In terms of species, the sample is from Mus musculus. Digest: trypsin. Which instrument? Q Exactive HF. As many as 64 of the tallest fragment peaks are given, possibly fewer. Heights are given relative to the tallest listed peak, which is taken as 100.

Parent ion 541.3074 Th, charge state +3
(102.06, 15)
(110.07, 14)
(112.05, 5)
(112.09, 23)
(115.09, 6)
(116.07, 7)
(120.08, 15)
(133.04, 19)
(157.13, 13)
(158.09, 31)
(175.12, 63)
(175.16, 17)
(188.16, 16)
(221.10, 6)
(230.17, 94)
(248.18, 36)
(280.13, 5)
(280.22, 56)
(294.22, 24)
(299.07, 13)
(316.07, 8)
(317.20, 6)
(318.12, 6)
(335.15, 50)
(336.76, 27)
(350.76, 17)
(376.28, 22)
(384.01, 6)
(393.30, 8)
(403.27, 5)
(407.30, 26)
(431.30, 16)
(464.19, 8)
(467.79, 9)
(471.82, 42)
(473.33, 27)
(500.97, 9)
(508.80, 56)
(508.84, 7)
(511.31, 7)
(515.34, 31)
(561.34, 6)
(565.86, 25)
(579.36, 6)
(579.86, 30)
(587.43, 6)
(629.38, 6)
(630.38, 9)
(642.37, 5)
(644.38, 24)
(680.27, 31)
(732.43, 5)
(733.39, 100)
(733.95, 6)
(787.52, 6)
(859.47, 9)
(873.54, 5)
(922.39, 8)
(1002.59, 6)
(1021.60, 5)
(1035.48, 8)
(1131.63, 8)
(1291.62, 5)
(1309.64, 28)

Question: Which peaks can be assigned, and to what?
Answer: 102.06 E immonium | 112.09 R-NH3 immonium | 133.04 C(cam) immonium | 158.09 y1-NH3 | 175.12 y1 | 230.17 whole tag | 294.22 b1 2+ | 318.12 y2-NH3 | 335.15 y2 | 350.76 b2 2+ | 407.30 b3 2+ | 464.19 y3 | 471.82 b4 2+ | 515.34 b5 2+ | 579.86 b6 2+ | 587.43 b1 | 644.38 b7 2+ | 680.27 y5 | 922.39 y7 | 1035.48 y8

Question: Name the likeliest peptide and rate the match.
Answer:
#1 [+229.1629]-K[+229.1629]LLESEEC[+57.0215]R | 0.99

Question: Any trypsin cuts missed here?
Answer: Missed cleavages: 1; C-terminal to K1.

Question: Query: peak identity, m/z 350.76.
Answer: You are looking at b2 2+ at m/z 350.76, which corresponds to the first 2 residues (KL), charge 2+.